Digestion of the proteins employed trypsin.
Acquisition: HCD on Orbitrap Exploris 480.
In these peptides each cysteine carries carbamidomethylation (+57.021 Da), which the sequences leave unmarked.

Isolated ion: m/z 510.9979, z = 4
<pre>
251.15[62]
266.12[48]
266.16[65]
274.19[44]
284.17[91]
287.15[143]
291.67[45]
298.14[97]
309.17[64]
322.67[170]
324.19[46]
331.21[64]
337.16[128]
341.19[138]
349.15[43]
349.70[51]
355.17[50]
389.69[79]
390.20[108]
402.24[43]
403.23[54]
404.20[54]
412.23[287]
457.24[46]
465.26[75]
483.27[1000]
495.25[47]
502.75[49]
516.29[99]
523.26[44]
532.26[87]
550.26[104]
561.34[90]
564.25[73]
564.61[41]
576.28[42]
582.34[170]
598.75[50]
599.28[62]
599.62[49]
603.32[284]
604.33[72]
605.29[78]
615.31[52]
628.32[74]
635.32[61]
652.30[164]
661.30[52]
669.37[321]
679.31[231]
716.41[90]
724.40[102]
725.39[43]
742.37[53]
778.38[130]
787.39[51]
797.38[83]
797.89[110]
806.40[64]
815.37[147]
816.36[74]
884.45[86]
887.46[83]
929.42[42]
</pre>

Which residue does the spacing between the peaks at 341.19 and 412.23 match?
The spacing of 71.04 matches alanine (A), whose residue mass is 71.04.

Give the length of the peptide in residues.
Number of residues: 19.

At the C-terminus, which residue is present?
Lysine, written K.

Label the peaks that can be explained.
ion	m/z
y2 +HK	284.17
y3 +G	341.19
y4 +A	412.23
y5 +A	483.27
y6 +V	582.34
y6²⁺	291.67
y7 +S	669.37
y9 +SQ	884.45
y12²⁺ +HSF	628.32
y14²⁺ +DI	742.37
y14³⁺	495.25
y15²⁺ +Q	806.40
b15²⁺	815.37
y2-H2O	266.16
y15-NH3²⁺	797.89
b3-H2O	298.14
int(AGH)	266.12
int(AAGH)	337.16

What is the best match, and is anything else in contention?
EVSNQDIHSFSQSVAAGHK
Confidence: very high, 99%
Likely interfering peptide: LHSGQEYLSNAVGR, charge 3, m/z 510.93; its peaks: b2 251.15, y3 331.21, y4 402.24, y5 516.29, b5 523.26, y6 603.32, b6 652.30, y7 716.41